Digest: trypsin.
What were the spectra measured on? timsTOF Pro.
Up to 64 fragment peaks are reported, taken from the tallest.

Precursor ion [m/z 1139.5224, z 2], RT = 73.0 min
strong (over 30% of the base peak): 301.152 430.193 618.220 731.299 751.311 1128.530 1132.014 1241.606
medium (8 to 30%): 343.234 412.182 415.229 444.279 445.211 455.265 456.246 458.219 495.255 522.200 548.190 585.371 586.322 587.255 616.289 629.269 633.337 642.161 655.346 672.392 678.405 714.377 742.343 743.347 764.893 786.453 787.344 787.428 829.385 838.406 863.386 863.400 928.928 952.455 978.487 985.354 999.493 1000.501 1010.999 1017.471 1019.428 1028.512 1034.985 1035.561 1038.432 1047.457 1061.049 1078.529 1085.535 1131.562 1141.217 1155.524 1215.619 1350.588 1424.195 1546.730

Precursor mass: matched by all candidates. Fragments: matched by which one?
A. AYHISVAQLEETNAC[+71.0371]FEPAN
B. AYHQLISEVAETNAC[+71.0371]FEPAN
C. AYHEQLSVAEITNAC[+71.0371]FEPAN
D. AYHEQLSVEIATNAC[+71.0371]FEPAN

C, which is AYHEQLSVAEITNAC[+71.0371]FEPAN. b and y ion matches: 4 for A, 4 for B, 10 for C and 8 for D.

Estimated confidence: secure, 99%
Interpreted peaks: y3 at 301.152 | y4-18 at 412.182 | y4 at 430.193 | internal FEPA at 445.211 | internal AC[+71.0371]FE at 522.200 | b5 at 629.269 | b6 at 742.343 | y6 at 751.311 | b7 at 829.385 | b9 at 999.493 | b9+i at 1000.501 | y9-18 at 1019.428 | b10 at 1128.530 | b11 at 1241.606 | y12 at 1350.588